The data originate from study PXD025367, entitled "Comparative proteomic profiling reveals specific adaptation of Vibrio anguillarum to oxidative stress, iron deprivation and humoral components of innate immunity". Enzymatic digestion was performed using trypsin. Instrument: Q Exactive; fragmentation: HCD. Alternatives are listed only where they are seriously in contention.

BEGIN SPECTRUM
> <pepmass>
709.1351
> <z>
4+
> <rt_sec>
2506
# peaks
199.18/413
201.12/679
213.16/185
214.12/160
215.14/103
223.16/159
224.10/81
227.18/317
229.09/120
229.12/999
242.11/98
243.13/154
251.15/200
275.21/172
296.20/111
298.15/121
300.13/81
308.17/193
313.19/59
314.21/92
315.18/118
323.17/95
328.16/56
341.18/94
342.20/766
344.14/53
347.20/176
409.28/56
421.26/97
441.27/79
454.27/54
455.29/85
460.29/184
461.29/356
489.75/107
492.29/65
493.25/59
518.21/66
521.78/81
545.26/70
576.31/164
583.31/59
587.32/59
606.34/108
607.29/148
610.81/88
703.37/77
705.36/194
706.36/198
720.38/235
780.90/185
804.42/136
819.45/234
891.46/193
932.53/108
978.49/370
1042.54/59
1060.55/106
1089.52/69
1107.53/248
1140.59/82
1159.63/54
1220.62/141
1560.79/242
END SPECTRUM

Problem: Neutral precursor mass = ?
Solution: Computed: 2832.511 Da. Method: (m/z − 1.00728) × 4.

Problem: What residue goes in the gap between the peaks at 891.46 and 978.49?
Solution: That is a gap of 87.03, so it matches serine (S) (residue mass 87.03).

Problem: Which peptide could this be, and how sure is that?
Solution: LDILVNNAGIHIPGSVLESSVEDWKK (0.99)

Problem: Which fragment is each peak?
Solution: 199.18 int IL-CO; 201.12 a2; 213.16 int LV; 214.12 int VN; 215.14 int LE-CO; 223.16 int IH-CO; 224.10 int PGS-H2O; 227.18 int IL; 229.09 int NN; 229.12 b2; 242.11 int PGS; 243.13 int LE; 251.15 int IH; 275.21 y2; 300.13 int NNA; 308.17 int GIH; 314.21 a3; 315.18 int WK; 328.16 int VNN; 341.18 int PGSV; 342.20 b3; 344.14 int VED; 421.26 int GIHI; 441.27 int DILV; 454.27 int PGSVL; 455.29 b4; 461.29 y3; 489.75 y8²⁺; 545.26 y9-H2O²⁺; 576.31 y4; 583.31 int PGSVLE; 610.81 y10²⁺; 705.36 y5; 780.90 y14²⁺; 804.42 y6; 891.46 y7; 978.49 y8; 1089.52 y9-H2O; 1107.53 y9; 1140.59 y21²⁺; 1220.62 y10; 1560.79 y14

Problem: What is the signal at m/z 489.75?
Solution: The ion at m/z 489.75 is y8²⁺, corresponding to the last 8 residues (SSVEDWKK), charge 2+.

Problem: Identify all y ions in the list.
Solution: y2, y3, y4, y5, y6, y7, y8, y9, y10, y14 and y21.

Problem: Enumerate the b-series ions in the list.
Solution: b2, b3 and b4.